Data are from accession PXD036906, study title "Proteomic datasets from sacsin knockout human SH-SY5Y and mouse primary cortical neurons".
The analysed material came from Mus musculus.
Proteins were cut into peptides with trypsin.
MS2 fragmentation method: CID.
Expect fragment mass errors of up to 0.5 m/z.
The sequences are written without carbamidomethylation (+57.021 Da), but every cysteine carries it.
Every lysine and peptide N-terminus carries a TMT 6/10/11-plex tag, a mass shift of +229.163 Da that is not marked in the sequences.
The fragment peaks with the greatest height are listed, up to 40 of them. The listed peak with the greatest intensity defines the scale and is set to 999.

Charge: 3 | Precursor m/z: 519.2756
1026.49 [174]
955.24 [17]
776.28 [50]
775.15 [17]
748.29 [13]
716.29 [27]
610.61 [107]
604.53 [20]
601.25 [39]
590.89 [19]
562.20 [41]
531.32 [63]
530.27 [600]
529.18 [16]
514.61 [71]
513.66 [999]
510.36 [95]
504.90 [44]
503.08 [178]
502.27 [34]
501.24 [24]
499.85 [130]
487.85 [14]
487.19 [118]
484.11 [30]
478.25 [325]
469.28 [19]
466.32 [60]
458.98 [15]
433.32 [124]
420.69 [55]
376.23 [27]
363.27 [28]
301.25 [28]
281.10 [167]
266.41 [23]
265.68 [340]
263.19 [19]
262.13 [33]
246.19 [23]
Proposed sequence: AHSEADDAPGK (99%)
Mods: only the fixed ones | Share of listed intensity explained: 45% | Cleavages seen: 7 of 10 | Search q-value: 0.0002 | Protein: EGF domain-specific O-linked N-acetylglucosamine transferase (Eogt, Q8BYW9) | Protein positions: 22-32 | Organism: Mus musculus | Observed mass: 1554.805 Da | Residues whose order the peaks leave open: H2-A5
Peak assignments: 530.27 is y3; 265.68 is y3++; 478.25 is b7++; 1026.49 is b8; 433.32 is y2; 531.32 is y3 13C; 420.69 is b6++; 504.90 is b8-H2O++; 562.20 is b9++; 601.25 is y4; 363.27 is b5++; 301.25 is b1; 716.29 is y5; 376.23 is y1